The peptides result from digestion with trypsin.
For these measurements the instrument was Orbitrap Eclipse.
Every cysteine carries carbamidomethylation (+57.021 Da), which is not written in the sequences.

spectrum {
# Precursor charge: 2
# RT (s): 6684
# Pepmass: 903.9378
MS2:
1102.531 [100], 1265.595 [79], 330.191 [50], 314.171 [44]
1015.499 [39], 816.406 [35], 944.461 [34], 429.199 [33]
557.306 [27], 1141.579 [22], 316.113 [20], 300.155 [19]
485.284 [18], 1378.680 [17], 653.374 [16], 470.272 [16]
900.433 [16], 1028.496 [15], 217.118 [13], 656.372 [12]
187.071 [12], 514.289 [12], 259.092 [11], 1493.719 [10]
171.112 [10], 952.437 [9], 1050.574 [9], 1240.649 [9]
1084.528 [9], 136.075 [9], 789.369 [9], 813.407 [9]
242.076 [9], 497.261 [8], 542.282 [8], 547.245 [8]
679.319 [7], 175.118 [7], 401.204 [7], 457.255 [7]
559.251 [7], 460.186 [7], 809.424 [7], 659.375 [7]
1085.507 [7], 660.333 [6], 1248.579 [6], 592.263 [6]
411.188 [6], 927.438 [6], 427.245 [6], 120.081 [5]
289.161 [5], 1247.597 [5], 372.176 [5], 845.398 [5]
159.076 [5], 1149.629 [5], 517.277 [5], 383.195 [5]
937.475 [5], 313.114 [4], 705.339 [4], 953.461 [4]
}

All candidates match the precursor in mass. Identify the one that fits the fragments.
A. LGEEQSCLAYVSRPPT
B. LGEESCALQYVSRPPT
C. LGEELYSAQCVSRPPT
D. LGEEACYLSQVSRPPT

Answer: C

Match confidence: very strong
Peak assignments:
- 1102.531: y10
- 1265.595: y11
- 314.171: y3
- 1015.499: y9
- 816.406: y7
- 944.461: y8
- 429.199: b4
- 557.306: y5
- 316.113: GEE internal
- 300.155: b3
- 1378.680: y12
- 470.272: y4
- 217.118: y2
- 656.372: y6
- 187.071: GE internal
- 514.289: a5
- 259.092: EE internal
- 1493.719: b13
- 171.112: b2
- 1084.528: y10-18
- 136.075: Y immonium
- 542.282: b5
- 401.204: a4
- 1085.507: y10-17
- 1248.579: y11-17
- 411.188: b4-18
- 927.438: y8-17
- 372.176: EEL internal
- 845.398: b8-18
- 159.076: SA internal
- 705.339: b6